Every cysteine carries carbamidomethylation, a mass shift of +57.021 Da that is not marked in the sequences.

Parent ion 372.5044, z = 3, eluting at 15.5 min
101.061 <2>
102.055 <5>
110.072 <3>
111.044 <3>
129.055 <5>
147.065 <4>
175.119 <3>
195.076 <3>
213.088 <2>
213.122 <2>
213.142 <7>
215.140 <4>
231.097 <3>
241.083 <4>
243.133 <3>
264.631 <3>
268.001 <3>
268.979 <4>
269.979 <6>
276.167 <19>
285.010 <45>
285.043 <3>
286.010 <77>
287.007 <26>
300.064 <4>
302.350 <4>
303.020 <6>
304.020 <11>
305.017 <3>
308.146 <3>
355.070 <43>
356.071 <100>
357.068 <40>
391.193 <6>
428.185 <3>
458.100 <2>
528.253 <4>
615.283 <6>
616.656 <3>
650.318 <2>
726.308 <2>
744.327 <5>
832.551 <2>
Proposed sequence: IEEESHDTR
Confidence: strong, 90%
Mods: none; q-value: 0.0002; Taxon: Saccharomyces cerevisiae
Fragment assignments: 102.06 -> imm E | 110.07 -> imm H | 175.12 -> y1 | 215.14 -> a2 | 243.13 -> b2 | 264.63 -> y4^2 | 276.17 -> y2 | 308.15 -> y5^2 | 391.19 -> y3 | 428.19 -> y7-H2O^2 | 528.25 -> y4 | 615.28 -> y5 | 744.33 -> y6

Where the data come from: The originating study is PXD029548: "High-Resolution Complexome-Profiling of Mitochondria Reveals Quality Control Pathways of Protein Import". The biological source of the sample is Saccharomyces cerevisiae. The sample: material: isolated mitochondria; extract: digitonin-solubilised protein complexes, blue native gel slice; fraction: gel slice 113. The proteins underwent trypsin digestion. What were the spectra measured on? Orbitrap Exploris 480.